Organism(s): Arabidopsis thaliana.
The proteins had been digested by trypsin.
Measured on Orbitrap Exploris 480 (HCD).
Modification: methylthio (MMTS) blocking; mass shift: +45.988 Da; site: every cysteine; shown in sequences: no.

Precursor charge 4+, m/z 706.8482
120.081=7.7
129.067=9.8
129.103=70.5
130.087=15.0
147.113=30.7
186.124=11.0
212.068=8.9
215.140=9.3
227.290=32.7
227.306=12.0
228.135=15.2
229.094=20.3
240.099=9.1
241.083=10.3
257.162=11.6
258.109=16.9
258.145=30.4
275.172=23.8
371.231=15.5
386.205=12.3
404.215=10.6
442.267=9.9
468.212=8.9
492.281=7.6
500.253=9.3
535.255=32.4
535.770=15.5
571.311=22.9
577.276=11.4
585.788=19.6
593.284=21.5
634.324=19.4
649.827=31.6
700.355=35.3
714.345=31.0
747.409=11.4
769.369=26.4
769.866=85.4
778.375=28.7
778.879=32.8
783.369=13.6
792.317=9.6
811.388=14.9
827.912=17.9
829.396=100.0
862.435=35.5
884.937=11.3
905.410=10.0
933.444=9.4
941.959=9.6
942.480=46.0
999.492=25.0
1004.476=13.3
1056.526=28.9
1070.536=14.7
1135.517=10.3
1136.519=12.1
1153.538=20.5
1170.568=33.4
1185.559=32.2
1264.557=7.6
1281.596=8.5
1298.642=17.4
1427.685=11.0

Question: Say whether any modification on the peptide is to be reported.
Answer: Negative.

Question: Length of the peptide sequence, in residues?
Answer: Peptide length = 24 residues.

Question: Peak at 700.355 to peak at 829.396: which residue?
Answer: The residue mass of glutamate (E) is 129.043, which matches the gap of 129.041.

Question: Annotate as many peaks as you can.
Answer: y1-H2O (129.103), y1-NH3 (130.087), y1 (147.113), int. LN (228.135), int. NN (229.094), int. QE-H2O (240.099), y2-H2O (257.162), int. QE (258.109), y2-NH3 (258.145), y2 (275.172), b3 (371.231), y3-H2O (386.205), y3 (404.215), b4 (442.267), y8²⁺ (500.253), y4 (535.255), y9²⁺ (535.770), b5 (571.311), b10-NH3²⁺ (577.276), b10²⁺ (585.788), y10²⁺ (593.284), y5 (634.324), y11²⁺ (649.827), b6 (700.355), y12²⁺ (714.345), y6 (747.409), y13-H2O²⁺ (769.369), y13-NH3²⁺ (769.866), y13²⁺ (778.375), y13²⁺ isotope (778.879), b7-H2O (811.388), y14²⁺ (827.912), b7 (829.396), y7 (862.435), y15²⁺ (884.937), y16-NH3²⁺ (933.444), y16²⁺ (941.959), b8 (942.480), y8 (999.492), b9 (1056.526), y9 (1070.536), b10-NH3 (1153.538), b10 (1170.568), y10 (1185.559), y11 (1298.642), y12 (1427.685)

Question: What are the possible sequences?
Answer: KLEAEEELNNVQEIDAHDIVMEQK
Match probability: 0.99
Not ruled out: none found

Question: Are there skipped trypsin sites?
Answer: missed=1; after K1.